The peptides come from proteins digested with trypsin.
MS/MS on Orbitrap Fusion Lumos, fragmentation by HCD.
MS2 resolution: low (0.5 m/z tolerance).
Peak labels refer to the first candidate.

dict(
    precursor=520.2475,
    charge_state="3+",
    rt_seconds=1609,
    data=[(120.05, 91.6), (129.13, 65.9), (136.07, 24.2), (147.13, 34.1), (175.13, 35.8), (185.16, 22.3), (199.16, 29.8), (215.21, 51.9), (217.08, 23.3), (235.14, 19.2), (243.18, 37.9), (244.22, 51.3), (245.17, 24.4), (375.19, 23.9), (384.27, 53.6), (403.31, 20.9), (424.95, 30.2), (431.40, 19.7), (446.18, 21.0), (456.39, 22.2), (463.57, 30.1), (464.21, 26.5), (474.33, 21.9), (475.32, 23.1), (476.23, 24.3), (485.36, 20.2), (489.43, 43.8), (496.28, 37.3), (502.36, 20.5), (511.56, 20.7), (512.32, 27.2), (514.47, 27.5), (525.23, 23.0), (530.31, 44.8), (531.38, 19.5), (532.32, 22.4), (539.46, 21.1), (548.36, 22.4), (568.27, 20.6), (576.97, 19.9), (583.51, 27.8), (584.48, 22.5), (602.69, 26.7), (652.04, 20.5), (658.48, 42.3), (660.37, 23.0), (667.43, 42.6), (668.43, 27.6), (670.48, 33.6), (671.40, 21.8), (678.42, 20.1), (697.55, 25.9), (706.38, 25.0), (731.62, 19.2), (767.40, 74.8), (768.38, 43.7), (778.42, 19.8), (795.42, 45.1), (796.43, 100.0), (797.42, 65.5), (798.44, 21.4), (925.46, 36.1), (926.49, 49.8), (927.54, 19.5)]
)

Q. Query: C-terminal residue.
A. Lysine, written K.

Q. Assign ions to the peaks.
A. y1+ +K 147.13; y2+ +P 244.22; y4+ +DH 496.28; y6+ +SS 670.48; y7+ +P 767.40; y7++ 384.27; y13++ 706.38; b4+ 403.31; b12++ 658.48; y1-H2O+ 129.13; b6-H2O+ 660.37; b5-H2O+ or b10++ 532.32; parent-H2O+++ 514.47; immonium F 120.05; y7+ isotope 768.38

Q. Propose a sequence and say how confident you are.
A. FGPTFQNPSSDHPK, probability 99%

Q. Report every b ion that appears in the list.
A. b4 and b12.

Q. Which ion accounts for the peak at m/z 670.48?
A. The ion observed at m/z 670.48 is y6+. It represents the last 6 residues (SSDHPK), charge 1+.

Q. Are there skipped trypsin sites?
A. There are none.